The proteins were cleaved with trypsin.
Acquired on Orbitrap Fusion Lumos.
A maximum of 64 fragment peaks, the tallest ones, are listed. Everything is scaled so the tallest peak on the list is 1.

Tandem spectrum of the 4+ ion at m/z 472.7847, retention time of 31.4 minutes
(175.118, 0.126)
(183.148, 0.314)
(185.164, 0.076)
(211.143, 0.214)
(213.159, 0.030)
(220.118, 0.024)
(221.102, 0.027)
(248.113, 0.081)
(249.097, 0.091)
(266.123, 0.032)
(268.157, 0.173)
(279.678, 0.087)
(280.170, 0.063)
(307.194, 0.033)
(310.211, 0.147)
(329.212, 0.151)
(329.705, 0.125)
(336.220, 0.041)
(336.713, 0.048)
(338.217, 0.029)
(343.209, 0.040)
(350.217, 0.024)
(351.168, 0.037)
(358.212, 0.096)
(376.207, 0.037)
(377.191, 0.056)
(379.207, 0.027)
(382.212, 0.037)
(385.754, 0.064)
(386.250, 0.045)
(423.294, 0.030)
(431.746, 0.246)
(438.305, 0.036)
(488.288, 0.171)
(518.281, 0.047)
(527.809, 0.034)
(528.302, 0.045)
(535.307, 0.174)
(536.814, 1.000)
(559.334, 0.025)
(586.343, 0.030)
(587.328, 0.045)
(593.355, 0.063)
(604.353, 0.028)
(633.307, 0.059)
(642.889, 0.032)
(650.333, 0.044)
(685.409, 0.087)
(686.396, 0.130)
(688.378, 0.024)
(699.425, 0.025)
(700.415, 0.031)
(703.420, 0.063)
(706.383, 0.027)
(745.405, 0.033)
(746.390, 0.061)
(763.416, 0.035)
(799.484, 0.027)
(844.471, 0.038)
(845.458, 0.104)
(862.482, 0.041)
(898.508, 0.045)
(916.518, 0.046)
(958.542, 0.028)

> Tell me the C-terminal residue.
Arginine, written R.

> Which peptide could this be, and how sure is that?
QHKPIVIPIVIDGFRR (confidence 99%)

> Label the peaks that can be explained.
175.118 (y1); 535.307 (y4); 268.157 (y4(2+)); 650.333 (y5); 763.416 (y6); 382.212 (y6(2+)); 862.482 (y7); 431.746 (y7(2+)); 488.288 (y8(2+)); 536.814 (y9(2+)); 358.212 (y9(3+)); 593.355 (y10(2+)); 642.889 (y11(2+)); 699.425 (y12(2+)); 266.123 (b2); 604.353 (b5); 703.420 (b6); 518.281 (y4-17); 633.307 (y5-17); 745.405 (y6-18); 746.390 (y6-17); 844.471 (y7-18); 845.458 (y7-17); 958.542 (y8-17); 527.809 (y9-18(2+)); 528.302 (y9-17(2+)); 248.113 (b2-18); 249.097 (b2-17); 376.207 (b3-18); 377.191 (b3-17); 586.343 (b5-18); 587.328 (b5-17); 685.409 (b6-18); 686.396 (b6-17); 343.209 (b6-18(2+)); 799.484 (b7-17); 183.148 (int PI-28); 185.164 (int IV-28); 211.143 (int PI); 213.159 (int IV); 310.211 (int PIV); 423.294 (int PIVI); 438.305 (int KPIV)

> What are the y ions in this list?
y1, y4, y5, y6, y7, y8, y9, y10, y11 and y12.

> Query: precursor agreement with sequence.
Calc. m/z 472.7874, error -5.8 ppm.

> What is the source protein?
Phospholipid/glycerol acyltransferase (Fjoh_2394, A5FH98), residues 181 to 196.